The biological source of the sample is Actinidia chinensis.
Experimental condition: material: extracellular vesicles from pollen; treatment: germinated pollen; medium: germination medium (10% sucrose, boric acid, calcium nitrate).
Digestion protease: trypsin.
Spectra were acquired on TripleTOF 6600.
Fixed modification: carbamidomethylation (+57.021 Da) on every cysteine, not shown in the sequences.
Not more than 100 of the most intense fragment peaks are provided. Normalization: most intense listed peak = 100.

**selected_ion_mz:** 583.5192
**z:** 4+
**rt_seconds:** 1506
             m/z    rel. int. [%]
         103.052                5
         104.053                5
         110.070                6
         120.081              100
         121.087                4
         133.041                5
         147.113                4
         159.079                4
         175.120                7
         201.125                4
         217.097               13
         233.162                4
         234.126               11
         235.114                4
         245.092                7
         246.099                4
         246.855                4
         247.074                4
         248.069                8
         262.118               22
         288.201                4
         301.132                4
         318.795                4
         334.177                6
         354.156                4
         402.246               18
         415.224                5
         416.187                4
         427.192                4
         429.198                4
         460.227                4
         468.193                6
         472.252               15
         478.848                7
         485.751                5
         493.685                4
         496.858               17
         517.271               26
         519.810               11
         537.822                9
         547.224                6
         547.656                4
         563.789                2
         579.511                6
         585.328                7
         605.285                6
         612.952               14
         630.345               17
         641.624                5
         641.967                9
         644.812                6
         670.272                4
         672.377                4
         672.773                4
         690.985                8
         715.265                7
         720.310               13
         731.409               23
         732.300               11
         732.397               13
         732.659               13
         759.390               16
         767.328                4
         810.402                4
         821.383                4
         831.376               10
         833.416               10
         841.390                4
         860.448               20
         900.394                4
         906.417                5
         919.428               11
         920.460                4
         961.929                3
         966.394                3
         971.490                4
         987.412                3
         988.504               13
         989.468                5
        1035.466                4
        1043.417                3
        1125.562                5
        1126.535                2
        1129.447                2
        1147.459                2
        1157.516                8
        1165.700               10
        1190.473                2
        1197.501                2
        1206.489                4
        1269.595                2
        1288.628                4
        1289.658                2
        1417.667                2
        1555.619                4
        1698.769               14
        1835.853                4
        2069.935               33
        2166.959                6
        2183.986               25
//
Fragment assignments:
- 175.120: y1
- 288.201: y2
- 402.246: y3
- 517.271: y4
- 630.345: y5
- 731.409: y6
- 860.448: y7
- 988.504: y8
- 1125.562: y9
- 1288.628: y10
- 644.812: y10++
- 1417.667: y11
- 821.383: y13++
- 1698.769: y14
- 1835.853: y15
- 961.929: y16++
- 641.624: y16+++
- 2069.935: y17
- 1035.466: y17++
- 2183.986: y18
- 262.118: b2
- 1043.417: b9
- 1206.489: b10
- 971.490: y8-NH3
- 485.751: y8-H2O++
- 841.390: y14-NH3++
- 2166.959: y18-NH3
- 245.092: b2-NH3
- 234.126: a2
- 110.070: imm(H)
- 120.081: imm(F)
ID: FNFSHGSHEYHQETLDNLR
Confidence: secure, 99%
Mods: none
Mass error: +0.5 ppm
Bonds covered: 17 of 18
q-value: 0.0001
Precursor neutral mass: 2330.048 Da
Residues whose order the peaks leave open: S7-H8